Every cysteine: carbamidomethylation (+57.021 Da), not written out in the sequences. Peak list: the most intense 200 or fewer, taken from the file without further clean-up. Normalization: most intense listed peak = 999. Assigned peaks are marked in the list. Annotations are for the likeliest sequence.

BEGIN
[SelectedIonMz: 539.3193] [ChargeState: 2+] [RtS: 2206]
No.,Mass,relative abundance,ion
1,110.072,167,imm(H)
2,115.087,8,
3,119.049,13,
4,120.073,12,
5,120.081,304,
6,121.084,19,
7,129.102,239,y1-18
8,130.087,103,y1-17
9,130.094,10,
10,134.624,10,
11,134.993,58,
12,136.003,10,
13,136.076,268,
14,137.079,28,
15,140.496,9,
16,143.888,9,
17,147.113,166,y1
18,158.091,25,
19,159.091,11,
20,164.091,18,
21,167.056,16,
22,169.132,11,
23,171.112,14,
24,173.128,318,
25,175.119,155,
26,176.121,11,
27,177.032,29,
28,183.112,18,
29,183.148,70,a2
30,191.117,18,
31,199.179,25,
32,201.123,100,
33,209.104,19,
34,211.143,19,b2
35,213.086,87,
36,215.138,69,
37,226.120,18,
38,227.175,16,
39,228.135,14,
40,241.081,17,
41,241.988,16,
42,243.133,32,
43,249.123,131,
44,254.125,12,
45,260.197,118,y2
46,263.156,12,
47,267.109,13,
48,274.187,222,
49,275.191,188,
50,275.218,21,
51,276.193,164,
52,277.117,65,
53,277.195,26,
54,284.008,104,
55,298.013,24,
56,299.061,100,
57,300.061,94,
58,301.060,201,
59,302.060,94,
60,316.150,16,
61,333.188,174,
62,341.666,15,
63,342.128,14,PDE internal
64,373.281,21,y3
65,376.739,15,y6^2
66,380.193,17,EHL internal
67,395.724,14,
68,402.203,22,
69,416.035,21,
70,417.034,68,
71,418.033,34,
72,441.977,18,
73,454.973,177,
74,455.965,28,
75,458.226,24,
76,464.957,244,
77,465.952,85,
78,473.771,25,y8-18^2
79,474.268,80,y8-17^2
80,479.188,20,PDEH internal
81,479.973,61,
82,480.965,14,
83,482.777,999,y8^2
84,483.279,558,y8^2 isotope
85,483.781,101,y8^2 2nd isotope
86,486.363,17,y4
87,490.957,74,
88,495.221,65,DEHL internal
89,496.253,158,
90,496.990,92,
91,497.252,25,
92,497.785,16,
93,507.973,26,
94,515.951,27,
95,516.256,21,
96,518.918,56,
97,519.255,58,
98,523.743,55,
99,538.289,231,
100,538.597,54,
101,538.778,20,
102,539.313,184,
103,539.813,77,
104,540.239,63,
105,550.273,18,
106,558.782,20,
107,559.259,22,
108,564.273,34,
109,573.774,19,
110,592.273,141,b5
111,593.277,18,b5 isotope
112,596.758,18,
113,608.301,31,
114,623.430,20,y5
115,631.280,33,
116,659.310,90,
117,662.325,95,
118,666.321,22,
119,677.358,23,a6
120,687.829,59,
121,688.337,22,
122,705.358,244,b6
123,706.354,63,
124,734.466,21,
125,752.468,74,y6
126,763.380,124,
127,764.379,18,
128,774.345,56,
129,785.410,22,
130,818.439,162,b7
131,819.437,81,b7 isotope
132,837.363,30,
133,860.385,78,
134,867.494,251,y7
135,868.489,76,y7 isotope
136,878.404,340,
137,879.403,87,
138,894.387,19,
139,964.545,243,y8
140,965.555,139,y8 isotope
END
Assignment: IPDEHLILK, probability 0.99
Elemental formula: C50H84N12O14; Monoisotopic mass: 1076.6230 Da; Error: +1.0 ppm; Bond coverage: 8 of 8; Protein: Protein transport protein Sec31A (SEC31A, O94979); Residues: 1112-1120; Residues whose order the peaks leave open: none

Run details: The sample was prepared from Homo sapiens. These are HCD spectra.